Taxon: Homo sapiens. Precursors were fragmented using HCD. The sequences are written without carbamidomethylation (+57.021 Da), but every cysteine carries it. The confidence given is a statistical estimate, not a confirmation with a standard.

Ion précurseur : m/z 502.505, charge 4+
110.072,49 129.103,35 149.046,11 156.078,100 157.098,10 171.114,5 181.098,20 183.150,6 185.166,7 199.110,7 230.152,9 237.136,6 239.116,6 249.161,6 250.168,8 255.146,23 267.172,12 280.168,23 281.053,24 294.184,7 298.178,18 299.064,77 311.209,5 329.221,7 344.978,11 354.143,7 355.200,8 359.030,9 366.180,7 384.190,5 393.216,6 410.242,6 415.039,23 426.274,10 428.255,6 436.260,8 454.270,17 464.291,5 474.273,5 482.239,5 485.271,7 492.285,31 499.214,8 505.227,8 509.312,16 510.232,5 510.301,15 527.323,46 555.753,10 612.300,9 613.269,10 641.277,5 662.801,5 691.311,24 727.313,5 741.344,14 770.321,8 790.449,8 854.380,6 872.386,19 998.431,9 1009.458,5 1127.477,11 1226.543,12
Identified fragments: 110.072 H immonium, 129.103 int VG-CO, 156.078 y1+, 157.098 int VG, 171.114 int PT-CO, 181.098 int PT-H2O, 199.110 int PT, 230.152 b2+, 237.136 y2-H2O+, 239.116 int TH, 255.146 y2+, 280.168 int PTV-H2O, 298.178 int PTV, 354.143 int DTH, 366.180 y3-H2O+, 384.190 y3+, 410.242 b4-H2O+, 426.274 int KPTV, 428.255 b4+, 454.270 int PTVVG, 499.214 y4+, 505.227 y8++, 509.312 b5-H2O+, 510.301 b5-NH3+, 527.323 b5+, 555.753 y9++, 612.300 y5+, 613.269 y10++, 662.801 y11++, 691.311 y12++, 741.344 y6+, 854.380 y7-H2O+, 872.386 y7+, 1009.458 y8+
Peptide: TKPTVVGVDTHMELDEVH
Assignment confidence: 0.99
PTMs: none; Formula: C86H139N23O30S; Calculated mass: 2005.9779 Da; From protein: Uncharacterized protein C10orf55 (C10orf55, Q5SWW7); Location: 14-31; Protein's organism: Homo sapiens; Residues the ladder does not order: T1-K2, P3-T4